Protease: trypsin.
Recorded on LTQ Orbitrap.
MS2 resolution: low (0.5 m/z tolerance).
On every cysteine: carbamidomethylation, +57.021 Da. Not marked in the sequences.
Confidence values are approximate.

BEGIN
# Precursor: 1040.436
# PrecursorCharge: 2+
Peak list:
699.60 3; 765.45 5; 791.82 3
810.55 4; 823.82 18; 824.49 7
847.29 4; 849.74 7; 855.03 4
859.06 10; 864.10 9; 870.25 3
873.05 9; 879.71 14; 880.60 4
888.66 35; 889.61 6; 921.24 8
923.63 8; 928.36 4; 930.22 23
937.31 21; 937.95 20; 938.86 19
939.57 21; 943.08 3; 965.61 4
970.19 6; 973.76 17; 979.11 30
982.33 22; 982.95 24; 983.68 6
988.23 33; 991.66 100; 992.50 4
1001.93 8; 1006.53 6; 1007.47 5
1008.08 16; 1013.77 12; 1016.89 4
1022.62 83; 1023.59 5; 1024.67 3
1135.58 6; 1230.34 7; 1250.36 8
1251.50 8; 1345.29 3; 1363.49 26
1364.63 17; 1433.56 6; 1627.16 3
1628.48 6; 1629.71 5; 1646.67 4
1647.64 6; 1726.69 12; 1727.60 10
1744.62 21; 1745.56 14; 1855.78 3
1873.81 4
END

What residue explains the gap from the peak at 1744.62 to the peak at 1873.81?
Gap: 129.19 | Match: glutamate (E) | Residue mass: 129.04

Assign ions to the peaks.
m/z 1230.34: y10
m/z 1006.53: b8
m/z 1135.58: b9
m/z 1250.36: b10
m/z 1363.49: b11
m/z 1744.62: b14
m/z 873.05: b14++
m/z 1873.81: b15
m/z 937.31: b15++
m/z 988.23: b16++
m/z 847.29: y8-H3PO4
m/z 1646.67: b14-H3PO4
m/z 1726.69: b14-H2O
m/z 1855.78: b15-H2O
m/z 888.66: b15-H3PO4++
m/z 823.82: b14-H3PO4++ or b13++
m/z 991.66: p-H3PO4++
m/z 1007.47: b8 M+1
m/z 1251.50: b10 M+1
m/z 1364.63: b11 M+1
m/z 1727.60: b14-H2O M+1
m/z 1745.56: b14 M+1

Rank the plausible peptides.
EDLSELYREDLS[Phospho]DVETS
Assignment confidence: confident, 99%

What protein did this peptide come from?
Ribosome assembly factor mrt4 (RDP1, Q94AK8), residues 219 to 235 (shared; other genes: 1).

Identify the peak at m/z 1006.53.
At m/z 1006.53 the ion is b8, which denotes the first 8 residues (EDLSELYR), charge 1+.

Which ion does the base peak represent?
The ion observed at m/z 991.66 is p-H3PO4++. It represents the whole peptide after loss of phosphoric acid.